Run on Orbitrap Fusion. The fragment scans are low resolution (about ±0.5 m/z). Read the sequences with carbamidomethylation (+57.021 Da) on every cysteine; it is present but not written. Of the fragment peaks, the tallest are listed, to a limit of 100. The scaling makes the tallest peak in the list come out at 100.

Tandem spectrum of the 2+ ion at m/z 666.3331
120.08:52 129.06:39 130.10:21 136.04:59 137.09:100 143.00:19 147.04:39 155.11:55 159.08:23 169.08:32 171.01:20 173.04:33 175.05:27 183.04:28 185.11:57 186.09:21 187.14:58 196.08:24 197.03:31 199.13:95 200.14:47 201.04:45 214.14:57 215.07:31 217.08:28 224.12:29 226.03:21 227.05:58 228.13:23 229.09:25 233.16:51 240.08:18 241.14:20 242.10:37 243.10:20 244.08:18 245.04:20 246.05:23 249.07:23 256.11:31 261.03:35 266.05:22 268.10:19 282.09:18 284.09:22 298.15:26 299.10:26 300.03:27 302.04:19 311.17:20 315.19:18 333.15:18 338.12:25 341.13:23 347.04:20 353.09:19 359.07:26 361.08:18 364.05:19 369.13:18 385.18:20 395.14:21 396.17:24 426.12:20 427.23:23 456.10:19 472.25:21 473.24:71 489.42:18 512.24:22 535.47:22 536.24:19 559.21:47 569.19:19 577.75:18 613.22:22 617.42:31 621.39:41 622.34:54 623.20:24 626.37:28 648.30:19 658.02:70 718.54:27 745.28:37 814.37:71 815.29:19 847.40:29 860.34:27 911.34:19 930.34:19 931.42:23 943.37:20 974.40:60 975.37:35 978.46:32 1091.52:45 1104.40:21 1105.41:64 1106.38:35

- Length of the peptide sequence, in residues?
  Residues: 12.

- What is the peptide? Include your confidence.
  LLMNDSVSSETK[Label:13C(6)15N(2)], near certain, 99%

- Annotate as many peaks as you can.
  y1-H2O	137.09
y1	155.11
a2	199.13
b2	227.05
y2	256.11
y3	385.18
y4 or b4	472.25
y5	559.21
b5-H2O	569.19
y7	745.28
y8 or b8	860.34
b9-NH3	930.34
y9	974.40
y9 isotope	975.37
y10	1105.41
y10 isotope	1106.38

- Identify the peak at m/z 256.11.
  What appears at m/z 256.11 is y2, namely the last 2 residues (TK), charge 1+.

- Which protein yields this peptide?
  AP-4 complex subunit epsilon-1 (AP4E1, Q9UPM8), residues 540 to 551.